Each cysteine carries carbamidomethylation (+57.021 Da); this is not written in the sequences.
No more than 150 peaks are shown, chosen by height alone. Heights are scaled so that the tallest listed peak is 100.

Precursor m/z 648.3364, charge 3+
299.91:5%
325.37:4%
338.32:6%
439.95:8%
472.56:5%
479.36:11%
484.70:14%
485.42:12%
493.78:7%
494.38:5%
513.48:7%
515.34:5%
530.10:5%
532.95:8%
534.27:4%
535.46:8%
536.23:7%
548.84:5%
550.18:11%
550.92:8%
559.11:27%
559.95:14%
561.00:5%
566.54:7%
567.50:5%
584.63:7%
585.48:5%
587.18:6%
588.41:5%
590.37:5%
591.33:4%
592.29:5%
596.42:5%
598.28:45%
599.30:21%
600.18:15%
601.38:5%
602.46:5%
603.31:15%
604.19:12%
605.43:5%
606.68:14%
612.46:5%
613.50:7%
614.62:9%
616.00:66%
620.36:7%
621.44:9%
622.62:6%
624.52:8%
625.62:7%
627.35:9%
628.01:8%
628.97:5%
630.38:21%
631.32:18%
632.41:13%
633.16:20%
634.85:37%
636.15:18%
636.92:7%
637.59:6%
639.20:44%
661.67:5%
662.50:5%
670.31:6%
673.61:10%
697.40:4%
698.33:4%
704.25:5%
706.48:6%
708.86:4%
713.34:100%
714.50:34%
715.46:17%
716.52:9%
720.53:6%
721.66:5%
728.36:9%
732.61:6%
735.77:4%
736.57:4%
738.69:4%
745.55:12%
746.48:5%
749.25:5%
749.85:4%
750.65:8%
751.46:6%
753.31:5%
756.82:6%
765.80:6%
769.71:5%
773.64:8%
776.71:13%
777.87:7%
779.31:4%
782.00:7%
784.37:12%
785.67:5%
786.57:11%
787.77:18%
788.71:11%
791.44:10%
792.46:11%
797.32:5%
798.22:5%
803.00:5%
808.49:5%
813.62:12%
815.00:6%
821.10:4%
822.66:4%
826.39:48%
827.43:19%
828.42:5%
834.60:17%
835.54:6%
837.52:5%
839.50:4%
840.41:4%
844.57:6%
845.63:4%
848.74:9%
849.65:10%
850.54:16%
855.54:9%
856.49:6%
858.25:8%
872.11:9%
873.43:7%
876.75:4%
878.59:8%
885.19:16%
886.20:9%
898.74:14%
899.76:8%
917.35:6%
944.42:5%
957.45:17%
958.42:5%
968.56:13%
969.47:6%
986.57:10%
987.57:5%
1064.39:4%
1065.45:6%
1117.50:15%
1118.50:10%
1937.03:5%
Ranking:
1. TAQLTSLASLMLDPYYR - high
Molecular formula: C87H139N21O27S
Calculated monoisotopic mass: 1941.9870 Da
Precursor mass error: +0.2 ppm
Explained intensity: 32%
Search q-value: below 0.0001
Observed mass: 1941.987 Da
Assigned peaks: 338.32 [y2], 598.28 [y4], 713.34 [y5], 826.39 [y6], 957.45 [y7], 479.36 [y7++], 515.34 [b5], 786.57 [b8], 873.43 [b9], 986.57 [b10], 493.78 [b10++], 1117.50 [b11], 616.00 [b12++], 673.61 [b13++], 885.19 [b16++], 808.49 [y6-H2O], 697.40 [b7-H2O], 968.56 [b10-H2O], 599.30 [y4 M+1], 714.50 [y5 M+1], 827.43 [y6 M+1], 958.42 [y7 M+1], 969.47 [b10-H2O M+1], 987.57 [b10 M+1], 1118.50 [b11 M+1]

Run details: The origin of the sample is Magallana gigas. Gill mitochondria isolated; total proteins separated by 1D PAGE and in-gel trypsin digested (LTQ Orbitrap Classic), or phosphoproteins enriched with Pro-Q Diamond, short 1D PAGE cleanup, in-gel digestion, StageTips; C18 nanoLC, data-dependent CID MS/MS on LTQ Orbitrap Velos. Sample conditions: material: gill mitochondria; extract: phosphoprotein-enriched mitochondrial proteins. Proteins were cut into peptides with trypsin. The fragment scans are low resolution (about ±0.5 m/z).